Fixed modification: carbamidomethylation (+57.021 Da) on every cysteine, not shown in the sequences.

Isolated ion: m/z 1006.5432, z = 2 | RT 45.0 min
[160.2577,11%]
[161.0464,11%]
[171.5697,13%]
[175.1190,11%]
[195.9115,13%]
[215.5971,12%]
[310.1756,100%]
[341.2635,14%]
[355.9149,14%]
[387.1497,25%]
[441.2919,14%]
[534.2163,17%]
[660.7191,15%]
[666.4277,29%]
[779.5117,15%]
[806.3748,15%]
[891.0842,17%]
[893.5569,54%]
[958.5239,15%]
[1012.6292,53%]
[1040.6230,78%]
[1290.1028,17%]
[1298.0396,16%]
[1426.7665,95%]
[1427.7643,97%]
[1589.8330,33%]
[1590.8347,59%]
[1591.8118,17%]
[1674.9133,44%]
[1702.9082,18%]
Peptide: RVLPSILNFPSSDYIYK (prob. 0.90)
Modifications: none | Elemental formula: C95H146N22O26 | Precursor mass error: -3.0 ppm | Bonds covered: 7 of 16 | From protein: Aldehyde dehydrogenase (Fjoh_4713, A5FAQ7) | Protein positions: 70-86
Labelled peaks: [(310.1756, "y2"), (341.2635, "a3"), (387.1497, "internal PSSD"), (666.4277, "b6"), (779.5117, "b7"), (893.5569, "b8"), (1012.6292, "a9"), (1040.6230, "b9"), (1426.7665, "b13"), (1427.7643, "b13 iso1"), (1589.8330, "b14"), (1590.8347, "b14 iso1"), (1674.9133, "a15"), (1702.9082, "b15")]

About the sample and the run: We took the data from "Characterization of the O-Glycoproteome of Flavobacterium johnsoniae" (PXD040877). This one is from Flavobacterium johnsoniae UW101. Recorded for this sample: strain: UW101; extract: SDS-PAGE gel bands, trypsin digest. Enzyme: trypsin. Acquisition instrument: Orbitrap Fusion Lumos.